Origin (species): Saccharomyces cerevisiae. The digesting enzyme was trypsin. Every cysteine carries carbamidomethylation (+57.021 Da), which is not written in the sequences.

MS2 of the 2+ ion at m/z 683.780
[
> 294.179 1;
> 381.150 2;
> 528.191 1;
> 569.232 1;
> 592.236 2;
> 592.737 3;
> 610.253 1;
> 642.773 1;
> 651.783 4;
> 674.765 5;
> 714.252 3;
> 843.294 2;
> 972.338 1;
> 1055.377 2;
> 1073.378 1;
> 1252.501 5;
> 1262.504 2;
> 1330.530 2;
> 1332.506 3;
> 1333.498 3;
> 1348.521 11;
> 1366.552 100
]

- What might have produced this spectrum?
  NHEM(ox)GEEETKF
Assignment confidence: near certain, 99%
Other possibilities: nothing close

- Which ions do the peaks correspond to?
  y2 at 294.179, b3 at 381.150, b4 at 528.191, b10-H2O^2 at 592.236, b10-NH3^2 at 592.737, precursor-CH4SO^2 at 651.783, precursor-H2O^2 at 674.765, b6 at 714.252, b7 at 843.294, b8 at 972.338, b9-H2O at 1055.377, b9 at 1073.378, y10 at 1252.501, precursor at 1366.552